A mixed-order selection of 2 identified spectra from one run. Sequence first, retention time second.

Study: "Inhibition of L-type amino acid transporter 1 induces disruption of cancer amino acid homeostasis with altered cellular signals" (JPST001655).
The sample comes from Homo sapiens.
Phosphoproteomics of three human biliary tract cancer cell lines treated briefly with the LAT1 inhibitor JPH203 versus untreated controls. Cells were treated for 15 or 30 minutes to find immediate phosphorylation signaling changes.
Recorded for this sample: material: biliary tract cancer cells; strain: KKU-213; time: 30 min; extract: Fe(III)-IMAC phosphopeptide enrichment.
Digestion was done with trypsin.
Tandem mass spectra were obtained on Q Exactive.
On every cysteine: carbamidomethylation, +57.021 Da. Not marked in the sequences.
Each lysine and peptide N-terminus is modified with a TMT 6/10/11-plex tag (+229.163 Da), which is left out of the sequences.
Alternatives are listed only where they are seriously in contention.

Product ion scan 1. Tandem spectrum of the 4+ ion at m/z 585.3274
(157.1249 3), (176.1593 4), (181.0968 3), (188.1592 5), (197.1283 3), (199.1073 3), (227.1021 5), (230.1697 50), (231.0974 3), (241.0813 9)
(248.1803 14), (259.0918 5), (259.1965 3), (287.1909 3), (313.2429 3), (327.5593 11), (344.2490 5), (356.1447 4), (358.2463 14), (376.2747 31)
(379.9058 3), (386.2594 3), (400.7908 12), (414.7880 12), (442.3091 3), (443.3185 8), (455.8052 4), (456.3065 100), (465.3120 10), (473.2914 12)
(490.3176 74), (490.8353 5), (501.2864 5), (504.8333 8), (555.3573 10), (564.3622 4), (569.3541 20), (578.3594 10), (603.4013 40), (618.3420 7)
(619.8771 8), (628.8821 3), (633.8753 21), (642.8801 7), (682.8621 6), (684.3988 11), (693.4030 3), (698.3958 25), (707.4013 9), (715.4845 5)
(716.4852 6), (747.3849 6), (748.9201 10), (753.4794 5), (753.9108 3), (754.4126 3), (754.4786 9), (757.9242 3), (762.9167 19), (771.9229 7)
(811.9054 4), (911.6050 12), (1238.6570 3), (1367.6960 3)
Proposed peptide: GAKLT[Phospho]PEEEEILNK
How sure: firm
Ion assignments: PE-CO internal at 199.11, PE internal at 227.10, tag ion at 230.17, EE-CO internal at 231.10, EE-H2O internal at 241.08, EE internal at 259.09, a1 at 259.20, b1 at 287.19, PEE internal at 356.14, b3 2+ at 358.25, y1 at 376.27, b4 2+ at 414.79, b5-H3PO4 2+ at 456.31, y2-NH3 at 473.29, y2 at 490.32, b6-H3PO4 2+ at 504.83, b7-H3PO4 2+ at 569.35, y3 at 603.40, b7 2+ at 618.34, b8-H3PO4 2+ at 633.88, b8 2+ at 682.86, b9-H3PO4 2+ at 698.40, b3 at 715.48, y4 at 716.49, b9 2+ at 747.38, b10-H3PO4 2+ at 762.92, b10 2+ at 811.91, b5-H3PO4 at 911.61
Eluted at 72.3 min

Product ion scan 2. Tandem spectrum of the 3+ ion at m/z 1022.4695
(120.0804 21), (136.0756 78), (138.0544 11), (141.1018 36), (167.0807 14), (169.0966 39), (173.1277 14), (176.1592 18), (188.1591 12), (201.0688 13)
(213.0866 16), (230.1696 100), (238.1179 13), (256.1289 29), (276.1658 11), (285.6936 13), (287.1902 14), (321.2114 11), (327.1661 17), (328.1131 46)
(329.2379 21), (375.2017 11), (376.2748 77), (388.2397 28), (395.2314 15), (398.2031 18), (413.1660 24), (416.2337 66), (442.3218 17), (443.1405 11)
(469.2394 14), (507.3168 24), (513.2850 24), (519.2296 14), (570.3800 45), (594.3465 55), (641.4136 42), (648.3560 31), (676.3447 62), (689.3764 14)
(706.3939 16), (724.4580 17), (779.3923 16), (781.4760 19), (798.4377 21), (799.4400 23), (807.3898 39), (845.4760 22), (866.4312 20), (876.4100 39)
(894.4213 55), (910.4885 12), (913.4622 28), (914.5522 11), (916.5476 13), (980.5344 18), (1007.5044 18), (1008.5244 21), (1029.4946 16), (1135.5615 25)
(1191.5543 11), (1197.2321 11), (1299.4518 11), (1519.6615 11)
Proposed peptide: GEPYMSIQPAEDPDDYDDGFSMK
How sure: firm
Ion assignments: imm F at 120.08, imm Y at 136.08, PA-CO internal at 141.10, PA internal at 169.10, DP internal at 213.09, tag ion at 230.17, b1 at 287.19, DPD internal at 328.11, y1 at 376.27, a2 at 388.24, PAED internal at 413.17, b2 at 416.23, DPDD internal at 443.14, y2 at 507.32, b3 at 513.29, y3 at 594.35, a4 at 648.36, b4 at 676.34, a5 at 779.39, y5 at 798.44, b5 at 807.39, a6 at 866.43, b6-H2O at 876.41, b6 at 894.42, y6 at 913.46, b7 at 1007.50, b8 at 1135.56, y8 at 1191.55
Eluted at 83.2 min